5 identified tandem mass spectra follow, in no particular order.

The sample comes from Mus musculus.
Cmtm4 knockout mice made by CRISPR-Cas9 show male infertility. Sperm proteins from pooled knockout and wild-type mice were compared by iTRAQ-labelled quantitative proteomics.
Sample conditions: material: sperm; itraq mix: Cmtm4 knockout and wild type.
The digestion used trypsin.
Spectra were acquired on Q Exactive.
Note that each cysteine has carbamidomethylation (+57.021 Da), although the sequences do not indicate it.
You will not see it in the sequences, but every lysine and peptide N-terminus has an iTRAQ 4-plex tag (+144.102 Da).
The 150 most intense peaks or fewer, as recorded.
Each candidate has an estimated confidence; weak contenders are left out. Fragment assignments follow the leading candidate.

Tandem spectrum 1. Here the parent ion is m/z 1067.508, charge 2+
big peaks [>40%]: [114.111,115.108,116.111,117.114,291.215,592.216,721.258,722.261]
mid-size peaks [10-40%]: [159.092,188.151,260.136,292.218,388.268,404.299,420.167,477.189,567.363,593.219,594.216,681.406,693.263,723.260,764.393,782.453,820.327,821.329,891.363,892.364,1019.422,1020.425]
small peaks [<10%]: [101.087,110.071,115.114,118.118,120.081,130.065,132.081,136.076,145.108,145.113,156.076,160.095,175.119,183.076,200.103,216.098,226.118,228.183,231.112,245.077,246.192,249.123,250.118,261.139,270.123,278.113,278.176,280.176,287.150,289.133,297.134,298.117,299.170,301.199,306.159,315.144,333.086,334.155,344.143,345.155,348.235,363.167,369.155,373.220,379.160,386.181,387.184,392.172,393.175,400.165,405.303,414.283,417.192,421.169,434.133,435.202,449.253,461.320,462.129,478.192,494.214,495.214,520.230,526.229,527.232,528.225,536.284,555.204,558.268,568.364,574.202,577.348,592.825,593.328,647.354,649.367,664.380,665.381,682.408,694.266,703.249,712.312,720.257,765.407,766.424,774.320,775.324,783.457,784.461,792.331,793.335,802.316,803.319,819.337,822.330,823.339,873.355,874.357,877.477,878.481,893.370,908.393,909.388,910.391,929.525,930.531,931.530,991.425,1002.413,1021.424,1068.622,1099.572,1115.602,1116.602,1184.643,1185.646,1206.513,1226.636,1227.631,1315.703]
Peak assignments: 291.215 y1, 404.299 y2, 567.363 y3, 681.406 y4, 782.453 y5, 929.525 y6, 1115.602 y7, 260.136 b1, 420.167 b2, 477.189 b3, 592.216 b4, 721.258 b5, 820.327 b6, 891.363 b7, 1019.422 b8, 664.380 y4-NH3, 1226.636 y8-NH3, 574.202 b4-H2O, 703.249 b5-H2O, 802.316 b6-H2O, 873.355 b7-H2O, 392.172 a2, 693.263 a5, 792.331 a6, 991.425 a8, 200.103 int(AQ), 216.098 int(TN), 231.112 int(FT-H2O), 245.077 int(DE), 249.123 int(FT), 250.118 int(NY-CO), 278.113 int(NY), 287.150 int(QW-CO), 299.170 int(VAQ), 306.159 int(WF-CO), 315.144 int(QW), 333.086 int(CGD), 334.155 int(WF), 344.143 int(DEV), 345.155 int(FTN-H2O), 363.167 int(FTN), 379.160 int(TNY), 386.181 int(AQW), 417.192 int(WFT-H2O), 435.202 int(WFT), 462.129 int(CGDE), 526.229 int(FTNY), 120.081 F immonium, 136.076 Y immonium, 159.092 W immonium, 145.108 tag ion, 114.111 tag reporter, 115.108 tag reporter, 115.114 tag reporter, 116.111 tag reporter, 117.114 tag reporter, 118.118 tag reporter M+1, 160.095 W immonium M+1, 261.139 b1 M+1, 292.218 y1 M+1, 387.184 int(AQW) M+1, 393.175 a2 M+1, 405.303 y2 M+1, 421.169 b2 M+1, 478.192 b3 M+1, 527.232 int(FTNY) M+1, 568.364 y3 M+1, 593.219 b4 M+1, 665.381 y4-NH3 M+1, 682.408 y4 M+1, 694.266 a5 M+1, 722.261 b5 M+1, 723.260 b5 M+2, 783.457 y5 M+1, 784.461 y5 M+2, 793.335 a6 M+1, 803.319 b6-H2O M+1, 821.329 b6 M+1, 822.330 b6 M+2, 823.339 b6 M+3, 874.357 b7-H2O M+1, 892.364 b7 M+1, 893.370 b7 M+2, 930.531 y6 M+1, 931.530 y6 M+2, 1020.425 b8 M+1, 1021.424 b8 M+2, 1116.602 y7 M+1, 1227.631 y8-NH3 M+1
Candidate peptides:
- DCGDEVAQWFTNYLK - near certain, 99%

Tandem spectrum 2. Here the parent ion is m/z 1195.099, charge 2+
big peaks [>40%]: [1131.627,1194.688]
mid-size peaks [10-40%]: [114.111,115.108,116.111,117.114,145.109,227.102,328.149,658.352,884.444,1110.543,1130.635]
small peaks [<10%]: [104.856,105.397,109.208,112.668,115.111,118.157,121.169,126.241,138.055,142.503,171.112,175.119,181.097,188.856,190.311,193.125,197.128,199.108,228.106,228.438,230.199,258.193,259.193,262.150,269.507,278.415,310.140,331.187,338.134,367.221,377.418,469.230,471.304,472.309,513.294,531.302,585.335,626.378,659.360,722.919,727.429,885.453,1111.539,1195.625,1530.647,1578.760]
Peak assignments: 175.119 y1, 262.150 y2, 658.352 y6, 884.444 y8, 1110.543 y10, 1578.760 y14, 258.193 b1, 585.335 b4, 230.199 a1, 310.140 int(PTE-H2O), 328.149 int(PTE), 469.230 int(EPEL), 145.109 tag ion, 114.111 tag reporter, 115.108 tag reporter, 115.111 tag reporter, 116.111 tag reporter, 117.114 tag reporter, 659.360 y6 M+1, 885.453 y8 M+1, 1111.539 y10 M+1
Candidate peptides:
- LPTEPEPELEPEPEPVAESR - very likely, 90%

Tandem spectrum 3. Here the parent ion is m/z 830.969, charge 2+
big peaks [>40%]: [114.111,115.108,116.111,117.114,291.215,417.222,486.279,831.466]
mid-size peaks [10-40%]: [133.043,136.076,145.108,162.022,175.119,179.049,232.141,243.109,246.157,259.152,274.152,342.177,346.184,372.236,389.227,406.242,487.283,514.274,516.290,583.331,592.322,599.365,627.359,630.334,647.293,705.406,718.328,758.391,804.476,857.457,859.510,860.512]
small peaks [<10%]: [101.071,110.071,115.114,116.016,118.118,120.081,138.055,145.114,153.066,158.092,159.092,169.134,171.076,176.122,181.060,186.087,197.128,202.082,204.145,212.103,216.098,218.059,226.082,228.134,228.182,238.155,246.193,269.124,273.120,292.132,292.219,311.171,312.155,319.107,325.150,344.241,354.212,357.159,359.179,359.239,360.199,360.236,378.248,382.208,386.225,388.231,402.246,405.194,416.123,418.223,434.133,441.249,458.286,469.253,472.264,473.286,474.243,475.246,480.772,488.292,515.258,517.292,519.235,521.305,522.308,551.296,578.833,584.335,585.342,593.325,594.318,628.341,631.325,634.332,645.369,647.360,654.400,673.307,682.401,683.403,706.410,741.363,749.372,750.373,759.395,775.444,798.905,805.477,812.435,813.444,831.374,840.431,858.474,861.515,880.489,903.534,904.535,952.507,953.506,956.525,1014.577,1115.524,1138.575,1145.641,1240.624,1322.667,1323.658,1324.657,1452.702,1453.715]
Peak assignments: 291.215 y1, 406.242 y2, 592.322 y3, 705.406 y4, 804.476 y5, 903.534 y6, 1145.641 y8, 232.141 b1, 346.184 b2, 417.222 b3, 516.290 b4, 630.334 b5, 758.391 b6, 857.457 b7, 956.525 b8, 388.231 y2-H2O, 1014.577 y7-NH3, 741.363 b6-NH3, 840.431 b7-NH3, 204.145 a1, 389.227 a3, 488.292 a4, 342.177 int(VNQ), 441.249 int(VNQV), 101.071 Q immonium, 159.092 W immonium, 145.108 tag ion, 114.111 tag reporter, 115.108 tag reporter, 115.114 tag reporter, 116.111 tag reporter, 117.114 tag reporter, 118.118 tag reporter M+1, 292.219 y1 M+1, 418.223 b3 M+1, 517.292 b4 M+1, 593.325 y3 M+1, 706.410 y4 M+1, 759.395 b6 M+1, 805.477 y5 M+1, 904.535 y6 M+1
Candidate peptides:
- SNAVNQVVLWDK - near certain, 99%

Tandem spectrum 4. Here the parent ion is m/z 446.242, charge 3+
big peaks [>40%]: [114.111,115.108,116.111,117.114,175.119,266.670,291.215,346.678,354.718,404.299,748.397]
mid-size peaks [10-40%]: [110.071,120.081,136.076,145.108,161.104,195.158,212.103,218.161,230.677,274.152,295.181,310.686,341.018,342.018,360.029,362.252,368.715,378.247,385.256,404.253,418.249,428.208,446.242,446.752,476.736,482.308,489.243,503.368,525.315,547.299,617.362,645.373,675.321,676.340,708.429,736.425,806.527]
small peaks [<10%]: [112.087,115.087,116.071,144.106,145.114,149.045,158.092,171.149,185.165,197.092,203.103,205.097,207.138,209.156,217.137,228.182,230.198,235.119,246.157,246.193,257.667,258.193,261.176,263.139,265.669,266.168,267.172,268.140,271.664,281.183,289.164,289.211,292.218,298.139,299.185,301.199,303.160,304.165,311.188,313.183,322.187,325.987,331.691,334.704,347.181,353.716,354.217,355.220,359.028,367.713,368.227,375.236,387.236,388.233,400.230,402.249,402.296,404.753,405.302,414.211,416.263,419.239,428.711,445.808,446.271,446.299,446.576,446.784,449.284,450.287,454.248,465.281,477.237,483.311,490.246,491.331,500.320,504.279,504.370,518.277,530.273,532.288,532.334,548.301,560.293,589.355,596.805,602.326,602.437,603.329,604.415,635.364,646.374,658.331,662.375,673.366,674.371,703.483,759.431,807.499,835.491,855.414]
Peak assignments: 175.119 y1, 385.256 y3, 482.308 y4, 645.373 y5, 532.288 y8^2, 274.152 b1, 289.164 b3^2, 346.678 b4^2, 855.414 b5, 428.208 b5^2, 476.736 b6^2, 158.092 y1-NH3, 368.227 y3-NH3, 465.281 y4-NH3, 560.293 b3-NH3, 675.321 b4-NH3, 246.157 a1, 446.242 precursor^3, 112.087 R-NH3 immonium, 120.081 F immonium, 136.076 Y immonium, 145.108 tag ion, 114.111 tag reporter, 115.108 tag reporter, 116.111 tag reporter, 117.114 tag reporter, 347.181 b4^2 M+1, 428.711 b5^2 M+1, 446.576 precursor^3 M+1, 477.237 b6^2 M+1, 483.311 y4 M+1, 646.374 y5 M+1
Candidate peptides:
- EFRDYPPLR - near certain, 99%

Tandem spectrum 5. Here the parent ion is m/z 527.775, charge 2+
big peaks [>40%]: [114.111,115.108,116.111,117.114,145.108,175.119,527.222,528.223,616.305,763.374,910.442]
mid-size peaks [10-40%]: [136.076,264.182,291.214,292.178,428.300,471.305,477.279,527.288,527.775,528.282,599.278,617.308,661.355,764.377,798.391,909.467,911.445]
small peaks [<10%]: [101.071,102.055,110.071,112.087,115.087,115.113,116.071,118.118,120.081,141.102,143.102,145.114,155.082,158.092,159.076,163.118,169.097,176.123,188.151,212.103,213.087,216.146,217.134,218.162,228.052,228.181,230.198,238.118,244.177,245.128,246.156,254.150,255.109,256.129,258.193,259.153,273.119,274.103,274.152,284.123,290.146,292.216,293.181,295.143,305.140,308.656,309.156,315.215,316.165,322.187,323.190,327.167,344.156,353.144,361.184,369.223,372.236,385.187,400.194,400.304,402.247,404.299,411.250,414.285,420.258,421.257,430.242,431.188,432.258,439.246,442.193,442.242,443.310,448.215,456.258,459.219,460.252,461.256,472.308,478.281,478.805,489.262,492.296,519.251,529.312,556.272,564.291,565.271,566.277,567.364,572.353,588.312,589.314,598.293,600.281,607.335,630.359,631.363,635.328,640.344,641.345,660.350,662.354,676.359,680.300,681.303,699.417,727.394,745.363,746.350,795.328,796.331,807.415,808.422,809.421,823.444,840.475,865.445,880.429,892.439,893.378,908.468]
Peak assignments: 175.119 y1, 290.146 y2, 361.184 y3, 448.215 y4, 519.251 y5, 616.305 y6, 308.656 y6^2, 763.374 y7, 292.178 b1, 439.246 b2, 607.335 b4, 880.429 b7, 158.092 y1-NH3, 273.119 y2-NH3, 344.156 y3-NH3, 431.188 y4-NH3, 598.293 y6-H2O, 599.278 y6-NH3, 745.363 y7-H2O, 746.350 y7-NH3, 676.359 b5-H2O, 264.182 a1, 411.250 a2, 527.775 precursor^2, 141.102 int(PA-CO), 159.076 int(AS), 169.097 int(PA), 217.134 int(FP-CO), 238.118 int(PAS-H2O), 245.128 int(FP), 256.129 int(PAS), 274.103 int(SAD), 316.165 int(FPA), 327.167 int(PASA), 442.193 int(PASAD), 112.087 R-NH3 immonium, 120.081 F immonium, 145.108 tag ion, 114.111 tag reporter, 115.108 tag reporter, 115.113 tag reporter, 116.111 tag reporter, 117.114 tag reporter, 118.118 tag reporter M+1, 176.123 y1 M+1, 293.181 b1 M+1, 600.281 y6-NH3 M+1, 617.308 y6 M+1, 764.377 y7 M+1
Candidate peptides:
- FFPASADR - near certain, 99%